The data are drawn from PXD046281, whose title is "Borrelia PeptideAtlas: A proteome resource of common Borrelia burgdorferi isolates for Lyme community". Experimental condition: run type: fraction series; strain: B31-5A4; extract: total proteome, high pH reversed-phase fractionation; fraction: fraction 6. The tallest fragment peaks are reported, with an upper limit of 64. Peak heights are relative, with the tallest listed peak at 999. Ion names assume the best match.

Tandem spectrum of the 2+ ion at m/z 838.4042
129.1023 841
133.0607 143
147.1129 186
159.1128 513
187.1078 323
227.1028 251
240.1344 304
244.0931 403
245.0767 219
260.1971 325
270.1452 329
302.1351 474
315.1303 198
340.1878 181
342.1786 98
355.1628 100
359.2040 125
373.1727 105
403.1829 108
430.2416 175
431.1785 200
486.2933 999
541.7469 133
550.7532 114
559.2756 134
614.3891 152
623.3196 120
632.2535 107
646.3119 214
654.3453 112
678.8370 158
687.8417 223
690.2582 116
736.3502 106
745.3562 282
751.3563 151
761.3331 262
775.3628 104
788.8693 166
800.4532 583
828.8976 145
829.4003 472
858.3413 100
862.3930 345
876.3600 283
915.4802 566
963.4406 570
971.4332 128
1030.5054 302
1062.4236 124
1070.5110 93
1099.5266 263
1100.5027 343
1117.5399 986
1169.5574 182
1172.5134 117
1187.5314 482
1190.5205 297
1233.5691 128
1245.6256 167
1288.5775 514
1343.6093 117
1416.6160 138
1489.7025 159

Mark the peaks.
y1 +K at 147.1129; y2 +I at 260.1971; y4 +PE at 486.2933; y5 +K at 614.3891; y7 +GE at 800.4532; y8 +N[+0.9840] at 915.4802; y9 +D at 1030.5054; y10 +S at 1117.5399; y11 +K at 1245.6256; y11(2+) at 623.3196; y12(2+) +E at 687.8417; y13 +D at 1489.7025; y13(2+) at 745.3562; b2 +SV at 187.1078; b3 +D at 302.1351; b4 +E at 431.1785; b5 +K at 559.2756; b6 +S at 646.3119; b7 +D at 761.3331; b8 +N[+0.9840] at 876.3600; b10 +GE at 1062.4236; b11 +K at 1190.5205; b13 +PE at 1416.6160; y1-H2O at 129.1023; y10-H2O at 1099.5266; y12-H2O(2+) at 678.8370; y13-H2O(2+) at 736.3502; b8-H2O at 858.3413; b11-H2O at 1172.5134; a2 at 159.1128; a4 at 403.1829; parent-H2O(2+) at 829.4003; int PE at 227.1028; int DE at 245.0767; int PEI at 340.1878; int DEK-H2O at 355.1628; int DEK at 373.1727

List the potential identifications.
SVDEKSDN[+0.9840]GEKPEIK
ID confidence: 0.99

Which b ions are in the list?
b2, b3, b4, b5, b6, b7, b8, b10, b11 and b13.